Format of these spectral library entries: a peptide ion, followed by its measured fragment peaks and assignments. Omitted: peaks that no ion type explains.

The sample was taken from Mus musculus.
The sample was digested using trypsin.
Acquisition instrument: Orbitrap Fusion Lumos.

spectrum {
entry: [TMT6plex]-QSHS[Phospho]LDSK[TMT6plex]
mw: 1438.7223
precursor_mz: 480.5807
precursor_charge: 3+
Peak m/z	Abund	assignment
110.071	139	imm. H
225.098	16	int(SH)
230.170	135	whole tag
282.658	26	b3-H2O++
291.663	131	b3++
326.174	421	b4-H3PO4++
330.233	27	a1
358.228	98	b1
375.162	87	b4++
376.275	121	y1
382.716	73	b5-H3PO4++
417.265	45	a2
427.250	29	b2-H2O
440.229	256	b6-H3PO4++
445.260	234	b2
445.297	16	y2-H2O
447.922	999	precursor-H3PO4+++
449.253	37	y6-H3PO4++
463.307	459	y2
483.745	33	b7-H3PO4++
489.217	30	b6++
492.769	26	y7-H3PO4++
554.324	41	a3
560.323	54	y3-H2O
578.334	482	y3
582.319	68	b3
651.340	51	b4-H3PO4
691.418	117	y4
760.439	133	y5-H3PO4
879.450	44	b6-H3PO4
}
Reliability: secure, 99%

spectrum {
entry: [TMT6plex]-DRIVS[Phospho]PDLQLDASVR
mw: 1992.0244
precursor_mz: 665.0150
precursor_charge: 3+
Peak m/z	Abund	assignment
101.071	177	imm. Q
175.119	69	y1
251.153	92	b2++
357.229	69	b4++
391.740	530	b5-H3PO4++
432.256	194	y4
497.780	235	b7-H3PO4++
618.351	80	b9-H3PO4++
632.356	999	precursor-H3PO4+++
660.368	101	y6
732.407	148	b11-H3PO4++
788.426	86	y7
901.510	168	y8
1113.589	212	y10
}
Reliability: secure, 99%

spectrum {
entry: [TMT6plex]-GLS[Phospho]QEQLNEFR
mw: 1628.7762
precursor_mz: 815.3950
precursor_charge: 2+
Peak m/z	Abund	assignment
101.071	12	imm. Q
102.055	13	imm. E
158.092	11	y1-NH3
175.119	46	y1
228.134	16	int(LN)
230.170	62	whole tag
244.092	12	int(NE)
287.191	41	b1
305.160	22	y2-NH3
322.187	89	y2
372.280	34	a2
400.275	39	b2
469.296	44	b3-H3PO4
548.246	13	y4-NH3
565.272	14	y4
597.355	26	b4-H3PO4
678.356	16	y5
726.397	35	b5-H3PO4
766.406	999	precursor-H3PO4++
806.413	37	y6
854.455	51	b6-H3PO4
935.456	18	y7
967.539	23	b7-H3PO4
1063.513	30	y8
1081.581	23	b8-H3PO4
1132.535	47	y9-H3PO4
1210.623	44	b9-H3PO4
1245.618	16	y10-H3PO4
}
Reliability: secure, 99%